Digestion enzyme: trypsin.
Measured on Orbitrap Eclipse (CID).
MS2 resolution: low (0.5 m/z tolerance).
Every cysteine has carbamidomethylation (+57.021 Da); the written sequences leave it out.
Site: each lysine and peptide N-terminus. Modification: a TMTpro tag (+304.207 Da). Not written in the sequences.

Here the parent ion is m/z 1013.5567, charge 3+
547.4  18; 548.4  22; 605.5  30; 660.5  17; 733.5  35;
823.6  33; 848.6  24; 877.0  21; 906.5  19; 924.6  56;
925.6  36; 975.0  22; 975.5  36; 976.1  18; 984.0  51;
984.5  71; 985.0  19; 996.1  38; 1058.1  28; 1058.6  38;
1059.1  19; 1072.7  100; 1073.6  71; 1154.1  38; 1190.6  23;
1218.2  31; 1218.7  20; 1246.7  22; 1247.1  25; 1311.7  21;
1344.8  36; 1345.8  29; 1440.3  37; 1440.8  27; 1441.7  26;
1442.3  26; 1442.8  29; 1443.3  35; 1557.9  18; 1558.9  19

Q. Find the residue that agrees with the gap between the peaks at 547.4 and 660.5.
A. A gap of 113.1 fits leucine or isoleucine (L/I), residue mass 113.1.

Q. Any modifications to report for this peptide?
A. No, nothing to report.

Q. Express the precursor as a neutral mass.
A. Subtract 1.00728 from the m/z and multiply the result by 3: 3037.648 Da.

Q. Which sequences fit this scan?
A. IEIYTPPYLYHGSQPELGAGPK
Confidence: 0.99
Alternatives: none found

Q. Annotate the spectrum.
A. 547.4 b2, 548.4 y2, 605.5 y3, 660.5 b3, 733.5 y5, 906.5 b5-H2O, 924.6 b5, 925.6 b5+i, 975.0 b14-H2O²⁺, 975.5 y7, 984.0 b14²⁺, 1058.1 y17²⁺, 1072.7 y8, 1073.6 y8+i, 1190.6 y19²⁺, 1247.1 y20²⁺, 1344.8 y11, 1345.8 y11+i, 1557.9 b10, 1558.9 b10+i